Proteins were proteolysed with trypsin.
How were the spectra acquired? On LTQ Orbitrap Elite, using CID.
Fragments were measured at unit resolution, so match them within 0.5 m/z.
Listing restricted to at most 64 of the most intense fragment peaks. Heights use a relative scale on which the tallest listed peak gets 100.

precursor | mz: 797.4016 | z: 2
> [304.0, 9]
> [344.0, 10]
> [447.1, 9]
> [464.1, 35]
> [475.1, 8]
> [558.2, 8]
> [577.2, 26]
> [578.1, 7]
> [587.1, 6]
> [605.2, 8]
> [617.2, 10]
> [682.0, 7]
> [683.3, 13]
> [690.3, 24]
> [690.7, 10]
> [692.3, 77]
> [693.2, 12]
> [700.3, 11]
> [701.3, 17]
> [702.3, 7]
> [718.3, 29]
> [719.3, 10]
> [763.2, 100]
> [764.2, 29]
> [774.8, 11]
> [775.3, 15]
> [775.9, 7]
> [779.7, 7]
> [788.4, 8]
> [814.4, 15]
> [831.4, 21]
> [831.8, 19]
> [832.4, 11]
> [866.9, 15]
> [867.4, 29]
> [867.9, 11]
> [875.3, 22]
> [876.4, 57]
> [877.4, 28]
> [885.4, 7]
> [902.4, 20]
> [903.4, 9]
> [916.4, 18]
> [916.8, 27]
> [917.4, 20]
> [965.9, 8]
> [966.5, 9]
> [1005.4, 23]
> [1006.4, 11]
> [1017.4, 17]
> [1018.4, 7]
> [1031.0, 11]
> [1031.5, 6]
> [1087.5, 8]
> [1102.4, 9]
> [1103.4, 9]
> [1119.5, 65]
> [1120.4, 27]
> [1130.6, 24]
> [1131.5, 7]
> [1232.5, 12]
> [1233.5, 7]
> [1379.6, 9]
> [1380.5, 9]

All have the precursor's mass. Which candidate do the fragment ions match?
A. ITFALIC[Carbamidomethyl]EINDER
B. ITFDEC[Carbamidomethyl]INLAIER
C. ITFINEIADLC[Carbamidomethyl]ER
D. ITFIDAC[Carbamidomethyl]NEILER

Option C: ITFINEIADLC[Carbamidomethyl]ER. Matched b and y ions stand at 6 for A, 5 for B, 18 for C and 7 for D.

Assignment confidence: very strong, 99%
Assignments:
- 304.0: y2
- 464.1: y3
- 577.2: y4
- 692.3: y5
- 763.2: y6
- 876.4: y7
- 1005.4: y8
- 1119.5: y9
- 1232.5: y10
- 1379.6: y11
- 475.1: b4
- 718.3: b6
- 831.4: b7
- 902.4: b8
- 1017.4: b9
- 1130.6: b10
- 1102.4: y9-17
- 700.3: b6-18
- 701.3: b6-17
- 814.4: b7-17
- 885.4: b8-17
- 447.1: y3-17 or a4
- 690.3: y11(2+) or a6
- 788.4: precursor-18(2+)
- 578.1: y4 iso1
- 693.2: y5 iso1
- 702.3: b6-17 iso1
- 719.3: b6 iso1
- 764.2: y6 iso1
- 877.4: y7 iso1
- 903.4: b8 iso1
- 1006.4: y8 iso1
- 1018.4: b9 iso1
- 1120.4: y9 iso1
- 1131.5: b10 iso1
- 1233.5: y10 iso1
- 1380.5: y11 iso1